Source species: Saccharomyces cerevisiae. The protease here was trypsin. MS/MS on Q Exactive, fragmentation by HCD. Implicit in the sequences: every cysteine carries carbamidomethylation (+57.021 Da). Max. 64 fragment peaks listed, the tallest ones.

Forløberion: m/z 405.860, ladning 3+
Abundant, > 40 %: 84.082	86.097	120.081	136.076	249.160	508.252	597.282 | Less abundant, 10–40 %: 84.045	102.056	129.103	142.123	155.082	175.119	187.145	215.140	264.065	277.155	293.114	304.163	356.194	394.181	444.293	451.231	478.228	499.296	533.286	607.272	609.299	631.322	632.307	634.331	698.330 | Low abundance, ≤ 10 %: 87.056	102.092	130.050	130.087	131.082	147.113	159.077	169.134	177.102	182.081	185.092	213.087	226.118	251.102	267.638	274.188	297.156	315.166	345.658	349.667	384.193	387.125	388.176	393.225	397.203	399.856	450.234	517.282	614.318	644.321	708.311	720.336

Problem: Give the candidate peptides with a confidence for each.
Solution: KGEYETGFER
Estimated probability: 99%
Other possibilities: none found

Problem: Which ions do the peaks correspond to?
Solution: 175.119 = y1; 304.163 = y2; 451.231 = y3; 226.118 = y3++; 508.252 = y4; 609.299 = y5; 315.166 = b3; 478.228 = b4; 607.272 = b5; 720.336 = y6-H2O; 297.156 = b3-H2O; 345.658 = b6-H2O++; 450.234 = a4; 399.856 = parent-H2O+++; 84.045 = imm(E-H2O); 84.082 = imm(K-NH3); 102.056 = imm(E); 120.081 = imm(F); 136.076 = imm(Y)

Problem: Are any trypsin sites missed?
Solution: n = 1; after K1.